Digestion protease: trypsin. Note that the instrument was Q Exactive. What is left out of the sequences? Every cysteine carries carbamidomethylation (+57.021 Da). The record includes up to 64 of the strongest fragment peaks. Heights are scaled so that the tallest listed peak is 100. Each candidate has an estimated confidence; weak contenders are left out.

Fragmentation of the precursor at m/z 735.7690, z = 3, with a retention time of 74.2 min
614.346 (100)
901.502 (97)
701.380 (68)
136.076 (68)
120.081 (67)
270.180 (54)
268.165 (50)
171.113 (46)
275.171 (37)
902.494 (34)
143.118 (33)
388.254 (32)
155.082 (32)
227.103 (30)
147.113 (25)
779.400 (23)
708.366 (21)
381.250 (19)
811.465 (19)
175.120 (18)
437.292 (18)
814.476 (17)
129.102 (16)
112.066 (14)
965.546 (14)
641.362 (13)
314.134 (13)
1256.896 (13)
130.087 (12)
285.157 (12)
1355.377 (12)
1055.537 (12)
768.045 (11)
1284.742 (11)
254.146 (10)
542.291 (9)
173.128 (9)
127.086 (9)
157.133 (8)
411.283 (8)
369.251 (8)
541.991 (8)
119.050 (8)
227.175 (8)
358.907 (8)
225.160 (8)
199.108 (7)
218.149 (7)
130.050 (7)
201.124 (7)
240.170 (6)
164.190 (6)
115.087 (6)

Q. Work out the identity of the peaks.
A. 614.346 = y6, 901.502 = y9, 701.380 = y7, 270.180 = b3, 268.165 = internal-GIP, 171.113 = b2, 275.171 = y3, 143.118 = a2, 388.254 = y4, 155.082 = internal-PG, 227.103 = internal-PE, 147.113 = y1, 381.250 = internal-IPGL, 811.465 = b9, 814.476 = y8, 129.102 = y1-H2O, 965.546 = b11, 641.362 = b7, 314.134 = internal-SPE, 130.087 = y1-NH3, 285.157 = internal-VGQ, 127.086 = internal-PG-CO, 369.251 = b4, 227.175 = internal-LL, 199.108 = internal-PE-CO, 218.149 = y2, 201.124 = y2-NH3

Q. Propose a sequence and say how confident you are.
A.
1. AVVVGQSGIPGLLISLSPELGAK - 99%

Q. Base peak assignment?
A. m/z: 614.346 | Ion: y6 | Description: the last 6 residues (PELGAK), charge 1+

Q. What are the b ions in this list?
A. b2, b3, b4, b7, b9 and b11.